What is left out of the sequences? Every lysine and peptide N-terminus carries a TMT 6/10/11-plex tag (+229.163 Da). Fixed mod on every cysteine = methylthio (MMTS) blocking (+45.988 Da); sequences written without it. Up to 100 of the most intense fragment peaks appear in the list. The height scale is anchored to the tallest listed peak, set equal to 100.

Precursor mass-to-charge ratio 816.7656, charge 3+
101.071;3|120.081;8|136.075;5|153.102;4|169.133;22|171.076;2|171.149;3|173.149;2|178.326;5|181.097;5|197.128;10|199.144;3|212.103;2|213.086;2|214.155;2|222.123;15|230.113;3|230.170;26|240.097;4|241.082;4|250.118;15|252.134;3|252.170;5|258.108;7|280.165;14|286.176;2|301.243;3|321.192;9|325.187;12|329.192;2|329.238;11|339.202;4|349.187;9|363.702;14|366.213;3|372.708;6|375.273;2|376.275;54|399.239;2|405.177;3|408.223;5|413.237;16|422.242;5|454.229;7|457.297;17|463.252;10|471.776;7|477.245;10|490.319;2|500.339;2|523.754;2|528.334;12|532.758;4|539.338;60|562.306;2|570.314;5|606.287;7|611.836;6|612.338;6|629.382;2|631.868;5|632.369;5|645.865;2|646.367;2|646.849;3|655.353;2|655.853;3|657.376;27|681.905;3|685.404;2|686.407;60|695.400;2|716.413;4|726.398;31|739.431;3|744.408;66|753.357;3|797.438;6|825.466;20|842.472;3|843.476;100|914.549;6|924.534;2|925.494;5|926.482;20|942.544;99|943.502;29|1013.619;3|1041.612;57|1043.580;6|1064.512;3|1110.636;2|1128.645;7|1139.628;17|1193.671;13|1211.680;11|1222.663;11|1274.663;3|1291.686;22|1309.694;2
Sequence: VQAESVVVST[+79.9663]PVQEFYK
Posterior probability: 99%
Competing matches: n/a
PTMs: phosphorylation on T10 | Monoisotopic mass: 2447.2755 Da | Precursor error: -0.2 ppm | Matched intensity: 77% | From protein: Obscurin (Obscn, A2AAJ9) | Protein's organism: Mus musculus | Neutral mass: 2447.275 Da
Peak labels: y1 +K at 376.275, y2 +Y at 539.338, y3 +F at 686.407, y4^2+ +E at 408.223, y5 +Q at 943.502, y7 +PV at 1139.628, y7^2+ at 570.314, b1 +V at 329.238, b2 +Q at 457.297, b3 +A at 528.334, b4 +E at 657.376, b5 +S at 744.408, b6 +V at 843.476, b7 +V at 942.544, b8 +V at 1041.612, b9 +S at 1128.645, y4-H2O at 797.438, y5-H2O at 925.494, y5-NH3 at 926.482, y5-H2O^2+ at 463.252, y8-H3PO4 at 1222.663, y8-H3PO4^2+ at 611.836, y9-H3PO4 at 1309.694, y9-H3PO4^2+ at 655.353, b5-H2O at 726.398, b6-H2O at 825.466, b7-H2O at 924.534, b9-H2O at 1110.636, b10-H3PO4 at 1211.680, a1 at 301.243, a3 at 500.339, a4 at 629.382, a5 at 716.413, a7 at 914.549, a8 at 1013.619, PV-CO internal at 169.133, VV-CO internal at 171.149, PV internal at 197.128, VV internal at 199.144, QE-CO internal at 230.113, QE-H2O internal at 240.097, QE internal at 258.108, SVV internal at 286.176, PVQ internal at 325.187, QEF internal at 405.177, PVQE internal at 454.229, imm Q at 101.071, imm F at 120.081, imm Y at 136.075, intact tag at 230.170, y8-H3PO4^2+ isotope at 612.338, y9-H3PO4^2+ isotope at 655.853

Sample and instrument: The sample analysed here came from Mus musculus. Cleaved with trypsin. Data acquired on Orbitrap Fusion Lumos.